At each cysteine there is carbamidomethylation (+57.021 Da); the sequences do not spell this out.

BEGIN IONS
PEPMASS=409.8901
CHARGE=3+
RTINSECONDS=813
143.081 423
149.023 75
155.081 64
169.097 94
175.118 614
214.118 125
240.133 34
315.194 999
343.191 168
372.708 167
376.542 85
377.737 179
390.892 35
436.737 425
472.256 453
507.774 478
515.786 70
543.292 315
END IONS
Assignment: AAAAAAEAAQARR (prob. 0.90)
PTMs: none
Precursor error: +0.4 ppm
Bonds covered: 5 of 12
Neutral mass: 1226.648 Da
Peak identities: 175.118 y1 | 507.774 y10²⁺ | 472.256 y9²⁺ | 436.737 y8²⁺ | 143.081 b2 | 543.292 y11²⁺ | 214.118 b3

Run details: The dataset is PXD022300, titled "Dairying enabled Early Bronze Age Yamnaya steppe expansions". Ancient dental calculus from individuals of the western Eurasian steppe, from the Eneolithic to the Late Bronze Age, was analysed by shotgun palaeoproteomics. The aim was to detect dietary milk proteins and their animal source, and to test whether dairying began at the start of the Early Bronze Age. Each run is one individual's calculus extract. Sample details: organism: Homo sapiens; material: dental calculus (ancient). Digestion was done with trypsin. Instrument: Q Exactive HF.